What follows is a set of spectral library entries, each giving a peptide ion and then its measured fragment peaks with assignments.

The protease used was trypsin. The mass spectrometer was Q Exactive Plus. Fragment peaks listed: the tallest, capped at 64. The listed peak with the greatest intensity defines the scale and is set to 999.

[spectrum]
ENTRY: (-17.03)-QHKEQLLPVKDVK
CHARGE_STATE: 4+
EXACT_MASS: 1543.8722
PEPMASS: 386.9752
Ion m/z | I(rel) | label
--- | --- | ---
110.072 | 137 | imm H
120.081 | 85 | 
129.102 | 877 | y1-H2O
130.065 | 80 | 
130.086 | 268 | y1-NH3
136.075 | 99 | 
143.117 | 70 | 
147.113 | 500 | y1
159.091 | 98 | 
169.134 | 113 | 
175.118 | 92 | 
187.108 | 73 | 
197.127 | 37 | 
199.180 | 824 | 
221.103 | 87 | a2
226.118 | 78 | 
227.175 | 270 | 
228.170 | 90 | y2-H2O
244.129 | 77 | 
244.165 | 87 | 
246.181 | 396 | y2
249.098 | 127 | b2
258.145 | 33 | 
272.171 | 108 | 
273.135 | 87 | 
276.155 | 63 | 
279.133 | 81 | 
296.069 | 53 | 
301.130 | 132 | 
343.198 | 79 | y3-H2O
351.682 | 132 | 
360.194 | 90 | 
361.208 | 217 | y3
366.177 | 34 | 
371.192 | 66 | internal-EQL
374.191 | 123 | b6²⁺
377.198 | 86 | 
383.192 | 36 | 
408.224 | 114 | 
416.737 | 84 | 
430.733 | 86 | b7²⁺
434.225 | 195 | 
440.250 | 173 | internal-PVKD
445.251 | 502 | 
453.191 | 35 | 
471.199 | 106 | 
488.224 | 35 | b4-H2O
489.210 | 81 | b4-NH3
489.302 | 162 | y4
529.301 | 109 | 
547.308 | 999 | 
558.337 | 158 | 
574.298 | 74 | 
584.284 | 73 | 
602.295 | 104 | 
634.293 | 76 | b5
659.373 | 62 | 
660.390 | 368 | 
673.366 | 32 | 
685.424 | 63 | y6
731.347 | 63 | 
747.376 | 205 | b6
844.429 | 68 | 
860.459 | 77 | b7
How sure: near certain